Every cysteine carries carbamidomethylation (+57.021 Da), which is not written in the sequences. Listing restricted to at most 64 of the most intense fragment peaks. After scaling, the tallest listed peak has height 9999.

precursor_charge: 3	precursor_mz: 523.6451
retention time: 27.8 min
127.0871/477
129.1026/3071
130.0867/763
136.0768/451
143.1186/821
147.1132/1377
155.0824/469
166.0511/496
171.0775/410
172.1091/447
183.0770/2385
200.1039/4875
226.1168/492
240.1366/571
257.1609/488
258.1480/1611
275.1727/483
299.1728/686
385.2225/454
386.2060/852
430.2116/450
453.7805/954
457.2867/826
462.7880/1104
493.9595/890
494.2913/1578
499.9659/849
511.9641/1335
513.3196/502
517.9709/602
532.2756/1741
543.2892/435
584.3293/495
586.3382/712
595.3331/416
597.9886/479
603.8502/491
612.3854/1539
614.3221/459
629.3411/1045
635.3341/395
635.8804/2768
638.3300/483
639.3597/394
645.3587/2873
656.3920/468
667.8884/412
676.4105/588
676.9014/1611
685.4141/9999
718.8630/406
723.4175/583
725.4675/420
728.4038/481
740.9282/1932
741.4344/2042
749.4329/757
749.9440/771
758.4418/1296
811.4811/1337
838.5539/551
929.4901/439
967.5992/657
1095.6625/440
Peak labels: {"y1": 147.1132, "y2": 275.1727, "y4": 532.2756, "y5": 645.3587, "y6": 758.4418, "y10++": 635.8804, "y11++": 685.4141, "y12+++": 499.9659, "b2": 200.1039, "b3": 299.1728, "b7": 811.4811, "b8++": 462.7880, "y1-H2O": 129.1026, "y1-NH3": 130.0867, "y2-H2O": 257.1609, "y2-NH3": 258.1480, "y3-H2O": 385.2225, "y3-NH3": 386.2060, "y11-H2O++": 676.4105, "y11-NH3++": 676.9014, "y12-NH3++": 740.9282, "b2-NH3": 183.0770, "b8-H2O++": 453.7805, "a2": 172.1091, "precursor-NH3+++": 517.9709, "internal VREK": 513.3196, "y12-NH3++ M+1": 741.4344}
Proposed peptide: AQVVREKLLEQQK
Confidence in the match: 99%
Modified residues: none; Theoretical neutral mass: 1567.9046 Da; Precursor error: +5.7 ppm; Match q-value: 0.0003; Neutral mass: 1567.913 Da

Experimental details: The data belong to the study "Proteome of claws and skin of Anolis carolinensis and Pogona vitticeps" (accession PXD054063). Species listed for the study: Anolis carolinensis and Pogona vitticeps. Sample details: material: back skin. The protease here was trypsin. Mass spectrometer: Orbitrap Exploris 480. Fragmentation method: HCD.